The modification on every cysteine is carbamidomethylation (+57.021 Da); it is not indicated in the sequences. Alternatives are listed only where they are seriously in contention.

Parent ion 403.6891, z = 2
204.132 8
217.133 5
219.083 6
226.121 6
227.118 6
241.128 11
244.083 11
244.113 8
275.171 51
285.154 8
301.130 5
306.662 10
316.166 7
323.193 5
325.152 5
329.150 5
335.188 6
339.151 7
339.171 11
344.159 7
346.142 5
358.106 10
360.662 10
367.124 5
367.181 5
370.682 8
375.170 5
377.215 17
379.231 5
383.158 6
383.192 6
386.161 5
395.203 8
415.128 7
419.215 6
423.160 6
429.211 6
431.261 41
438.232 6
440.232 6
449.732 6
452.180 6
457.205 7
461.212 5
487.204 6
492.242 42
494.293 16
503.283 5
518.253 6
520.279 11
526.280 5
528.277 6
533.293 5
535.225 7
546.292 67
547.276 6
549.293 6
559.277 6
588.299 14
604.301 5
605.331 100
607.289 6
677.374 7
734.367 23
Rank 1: EMDGVAGK (99%)
PTMs: none | Chemical formula: C32H55N9O13S | Share of listed intensity explained: 28% | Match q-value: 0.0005 | Source protein: Ferredoxin (fdxA, Q57BB5) | Organism: Brucella abortus
Fragment matches: 546.292 = y6 | 275.171 = y3 | 431.261 = y5 | 339.171 = y7++ | 358.106 = b3-H2O | 204.132 = y2 | 285.154 = internal GVAG | 415.128 = b4-H2O | 528.277 = y6-H2O

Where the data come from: Organism: Brucella abortus. Sample conditions: material: cell lysate; extract: Strep-tag affinity pull-down of MpcA (MagStrep XT beads). Peptides were generated by digestion with trypsin. Instrument used: timsTOF Pro.